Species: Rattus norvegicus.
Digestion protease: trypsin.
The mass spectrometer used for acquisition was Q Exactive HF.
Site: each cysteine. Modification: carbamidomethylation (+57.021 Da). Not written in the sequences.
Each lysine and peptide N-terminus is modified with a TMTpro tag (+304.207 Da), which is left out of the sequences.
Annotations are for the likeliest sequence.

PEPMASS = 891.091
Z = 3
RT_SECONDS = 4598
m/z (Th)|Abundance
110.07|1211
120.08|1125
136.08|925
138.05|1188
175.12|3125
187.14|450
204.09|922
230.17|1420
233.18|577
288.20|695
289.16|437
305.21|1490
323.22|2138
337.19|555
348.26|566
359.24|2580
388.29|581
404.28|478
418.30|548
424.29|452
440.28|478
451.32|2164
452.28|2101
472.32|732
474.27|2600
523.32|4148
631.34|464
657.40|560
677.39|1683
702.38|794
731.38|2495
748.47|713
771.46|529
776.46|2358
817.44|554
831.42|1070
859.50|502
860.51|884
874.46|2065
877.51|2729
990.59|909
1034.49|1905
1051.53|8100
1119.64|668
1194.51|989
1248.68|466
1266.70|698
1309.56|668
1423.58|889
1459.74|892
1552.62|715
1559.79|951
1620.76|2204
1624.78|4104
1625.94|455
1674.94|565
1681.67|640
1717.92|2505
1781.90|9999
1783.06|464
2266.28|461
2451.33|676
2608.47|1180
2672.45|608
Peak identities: {"y1": 175.12, "y2": 288.20, "y3": 359.24, "y4": 472.32, "y6": 657.40, "y7": 817.44, "y8": 874.46, "y9": 1034.49, "y10": 1194.51, "y12": 1423.58, "y13": 1552.62, "y14": 1681.67, "b1": 452.28, "b2": 523.32, "b4": 677.39, "b5": 776.46, "b6": 877.51, "b7": 990.59, "b8": 1119.64, "b9": 1248.68, "b6-H2O": 859.50, "b11-H2O": 1459.74, "b12-NH3": 1620.76, "a1": 424.29, "a5": 748.47, "Imm-F": 120.08, "intact tag": 305.21}
Assignment: FAPGVTIEEDNCCGCNAIAIR
Posterior probability: 0.99
Close rivals: none
Mods: only the fixed ones | Formula: C105[13C]7H180N30[15N]2O37S3 | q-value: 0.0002 | Taxon: Rattus norvegicus | Observed mass: 2670.251 Da